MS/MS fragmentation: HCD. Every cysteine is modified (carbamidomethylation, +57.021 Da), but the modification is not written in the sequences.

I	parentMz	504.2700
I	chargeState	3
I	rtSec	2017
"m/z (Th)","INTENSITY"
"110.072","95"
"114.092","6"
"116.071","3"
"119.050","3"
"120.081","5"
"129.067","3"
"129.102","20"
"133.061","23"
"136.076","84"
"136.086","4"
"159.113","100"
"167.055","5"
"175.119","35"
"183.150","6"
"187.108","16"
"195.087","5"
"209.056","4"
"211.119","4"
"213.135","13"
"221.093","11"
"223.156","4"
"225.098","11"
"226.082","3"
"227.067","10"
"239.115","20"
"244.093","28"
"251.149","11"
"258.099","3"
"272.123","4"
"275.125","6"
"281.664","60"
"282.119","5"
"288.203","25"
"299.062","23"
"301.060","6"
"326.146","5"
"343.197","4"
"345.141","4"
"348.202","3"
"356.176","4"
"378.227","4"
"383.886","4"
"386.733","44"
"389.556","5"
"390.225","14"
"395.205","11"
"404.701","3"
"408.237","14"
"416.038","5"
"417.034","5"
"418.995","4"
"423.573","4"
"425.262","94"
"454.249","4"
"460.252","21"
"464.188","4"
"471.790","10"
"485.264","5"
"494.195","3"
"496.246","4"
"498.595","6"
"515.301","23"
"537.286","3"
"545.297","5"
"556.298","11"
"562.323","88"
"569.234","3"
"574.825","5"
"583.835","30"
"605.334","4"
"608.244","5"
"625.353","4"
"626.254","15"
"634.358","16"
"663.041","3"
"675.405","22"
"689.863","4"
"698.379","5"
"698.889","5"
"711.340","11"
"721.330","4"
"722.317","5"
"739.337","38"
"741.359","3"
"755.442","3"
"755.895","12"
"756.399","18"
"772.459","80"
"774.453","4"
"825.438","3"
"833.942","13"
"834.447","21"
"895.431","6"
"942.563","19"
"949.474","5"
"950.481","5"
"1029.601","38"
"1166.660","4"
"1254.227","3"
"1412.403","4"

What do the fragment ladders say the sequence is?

The precursor ion (m/z 504.2700, charge 3+) has a neutral mass of 1509.788 Da.

y ions, from the C-terminus, starting at water plus a proton (19.018):
y1 175.119: +156.101 = R
y2 288.203: +113.084 = L/I
y3 425.262: +137.059 = H
y4 562.323: +137.061 = H
y5 675.405: +113.082 = L/I
y6 772.459: +97.054 = P
y8 942.563: +170.104 = a gap (could be A + V, or G + L/I, in either order)
y9 1029.601: +87.038 = S
y10 1166.660: +137.059 = H
Remaining mass between the last y ion and MH+: 344.14 = unidentified residues

Take a proton (1.007) as the start and read the b series from the N-terminus:
b2 244.093: +243.086 = a gap (could be D + Q, or E + N, or G + W, in either order)
b3 345.141: +101.048 = T
b5 569.234: +224.093 = a gap (could be H + S, in either order)
b6 626.254: +57.020 = G
b7 739.337: +113.083 = L/I
b9 949.474: +210.137 = a gap (could be L/I + P, in either order)

Putting the steps together: <gap 243.086>THSGLPLHHLR. This is not a full sequence. I and L are not distinguished.

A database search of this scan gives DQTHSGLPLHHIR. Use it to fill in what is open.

DQ weighs 243.086, for the gap of 243.086.
Total: 1509.780 Da calculated, 1509.788 Da from the precursor.

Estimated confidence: high
Peak annotations: 110.072: immonium H, 175.119: y(1), 211.119: internal TH-CO, 213.135: y(3) 2+, 223.156: internal LH-CO, 225.098: internal HS, 226.082: b(2)-H2O, 227.067: b(2)-NH3, 239.115: internal TH, 244.093: b(2), 251.149: internal LH, 275.125: internal HH, 281.664: y(4) 2+, 282.119: internal HSG, 288.203: y(2), 326.146: internal THS, 345.141: b(3), 348.202: internal PLH, 386.733: y(6) 2+, 389.556: y(10) 3+, 395.205: internal HSGL, 408.237: y(3)-NH3, 425.262: y(3), 464.188: b(4)-H2O, 471.790: y(8) 2+, 485.264: internal PLHH, 498.595: precursor-NH3 3+, 515.301: y(9) 2+, 545.297: y(4)-NH3, 562.323: y(4), 569.234: b(5), 574.825: y(10)-H2O 2+, 583.835: y(10) 2+, 608.244: b(6)-H2O, 625.353: y(11)-H2O 2+, 626.254: b(6), 634.358: y(11) 2+, 675.405: y(5), 698.379: y(12) 2+, 711.340: a(7), 721.330: b(7)-H2O, 722.317: b(7)-NH3, 739.337: b(7), 755.895: precursor 2+, 756.399: precursor 2+ iso1, 772.459: y(6), 942.563: y(8), 949.474: b(9), 950.481: b(9) iso1, 1029.601: y(9), 1166.660: y(10)